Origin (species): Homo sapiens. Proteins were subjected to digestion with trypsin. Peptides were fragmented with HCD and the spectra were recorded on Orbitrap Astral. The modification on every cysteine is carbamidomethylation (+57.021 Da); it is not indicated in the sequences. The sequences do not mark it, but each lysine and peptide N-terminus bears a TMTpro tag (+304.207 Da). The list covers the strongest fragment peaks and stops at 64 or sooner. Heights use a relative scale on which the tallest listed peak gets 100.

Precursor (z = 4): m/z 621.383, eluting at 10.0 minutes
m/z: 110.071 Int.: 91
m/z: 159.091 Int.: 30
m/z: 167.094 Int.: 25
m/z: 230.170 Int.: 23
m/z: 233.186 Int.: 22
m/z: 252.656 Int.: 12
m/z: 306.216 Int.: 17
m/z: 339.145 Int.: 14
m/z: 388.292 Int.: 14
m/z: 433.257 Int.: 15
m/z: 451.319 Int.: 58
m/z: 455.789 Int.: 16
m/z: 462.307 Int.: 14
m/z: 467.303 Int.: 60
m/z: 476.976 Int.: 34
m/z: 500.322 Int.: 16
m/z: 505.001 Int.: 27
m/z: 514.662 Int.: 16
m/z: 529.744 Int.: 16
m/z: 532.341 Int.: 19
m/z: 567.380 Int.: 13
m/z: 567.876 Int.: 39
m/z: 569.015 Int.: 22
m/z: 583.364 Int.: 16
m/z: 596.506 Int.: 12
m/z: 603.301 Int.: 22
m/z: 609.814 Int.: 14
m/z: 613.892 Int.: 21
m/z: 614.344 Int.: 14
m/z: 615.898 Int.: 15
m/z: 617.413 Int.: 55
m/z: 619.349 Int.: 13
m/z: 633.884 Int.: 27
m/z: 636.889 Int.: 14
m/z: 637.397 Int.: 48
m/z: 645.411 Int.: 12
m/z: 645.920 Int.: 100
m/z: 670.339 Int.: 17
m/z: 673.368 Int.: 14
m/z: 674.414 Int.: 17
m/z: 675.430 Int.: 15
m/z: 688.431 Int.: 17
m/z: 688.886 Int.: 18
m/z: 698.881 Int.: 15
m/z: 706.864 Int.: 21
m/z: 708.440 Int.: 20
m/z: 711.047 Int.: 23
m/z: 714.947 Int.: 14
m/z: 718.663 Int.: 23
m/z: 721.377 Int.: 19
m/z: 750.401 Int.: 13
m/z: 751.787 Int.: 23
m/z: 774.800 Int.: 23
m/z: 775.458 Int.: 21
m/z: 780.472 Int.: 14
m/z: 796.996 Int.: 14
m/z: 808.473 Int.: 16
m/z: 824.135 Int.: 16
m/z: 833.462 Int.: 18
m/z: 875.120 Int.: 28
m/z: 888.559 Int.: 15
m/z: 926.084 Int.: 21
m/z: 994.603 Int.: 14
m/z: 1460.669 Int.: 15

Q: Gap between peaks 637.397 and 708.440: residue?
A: The match is alanine (A): gap 71.043, residue mass 71.037.

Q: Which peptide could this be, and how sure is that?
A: GAVVAKVGHLYAAWK (0.99)

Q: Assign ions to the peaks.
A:
m/z 451.32: y1
m/z 637.40: y2
m/z 708.44: y3
m/z 532.34: b3
m/z 567.88: b6^2
m/z 617.41: b7^2
m/z 645.92: b8^2
m/z 110.07: immonium H
m/z 159.09: immonium W

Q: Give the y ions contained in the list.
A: y1, y2 and y3.